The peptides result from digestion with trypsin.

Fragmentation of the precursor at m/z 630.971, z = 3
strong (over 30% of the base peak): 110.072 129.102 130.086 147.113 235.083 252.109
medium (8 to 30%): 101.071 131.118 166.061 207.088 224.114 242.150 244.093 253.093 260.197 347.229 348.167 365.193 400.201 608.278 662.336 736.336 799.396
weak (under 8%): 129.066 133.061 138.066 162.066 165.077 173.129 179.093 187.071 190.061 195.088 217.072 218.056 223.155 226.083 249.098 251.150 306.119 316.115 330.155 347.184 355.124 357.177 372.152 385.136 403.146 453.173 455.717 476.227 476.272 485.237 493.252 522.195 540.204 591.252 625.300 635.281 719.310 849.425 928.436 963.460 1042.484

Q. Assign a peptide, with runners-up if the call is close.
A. NHLQDQLNQ[Deamidated]HGEESIK
Certainty: 95%

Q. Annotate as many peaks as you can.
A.
101.07: Imm-Q
110.07: Imm-H
129.10: y(1)-H2O
130.09: y(1)-NH3
147.11: y(1)
187.07: internal GE
195.09: internal HG
223.16: internal HL-CO
224.11: a(2)
235.08: b(2)-NH3
242.15: internal LQ
244.09: internal QD
251.15: internal HL
252.11: b(2)
260.20: y(2)
316.12: internal GEE
347.18: b(3)-H2O
347.23: y(3)
348.17: b(3)-NH3
357.18: internal LQD
365.19: b(3)
372.15: internal QDQ
400.20: y(7)^2+
403.15: internal GEES
453.17: internal Q[Deamidated]HGE
455.72: y(8)-H2O^2+
476.23: b(4)-NH3
476.27: y(4)
485.24: internal LQDQ
493.25: b(4)
591.25: b(5)-NH3
608.28: b(5)
625.30: precursor-NH3^3+
635.28: b(11)-NH3^2+
662.34: y(6)
719.31: b(6)-NH3
736.34: b(6)
799.40: y(7)
849.43: b(7)
928.44: y(8)
963.46: b(8)
1042.48: y(9)

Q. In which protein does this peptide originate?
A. Lipoprotein(a) like 2, pseudogene (Lpal2, D3ZVB6), residues 59 to 74.

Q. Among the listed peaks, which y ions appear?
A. y1, y2, y3, y4, y6, y7, y8 and y9.

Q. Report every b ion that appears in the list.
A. b2, b3, b4, b5, b6, b7 and b8.

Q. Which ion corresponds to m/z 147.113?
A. m/z 147.113 is due to y(1), that is, the last residue (K), charge 1+.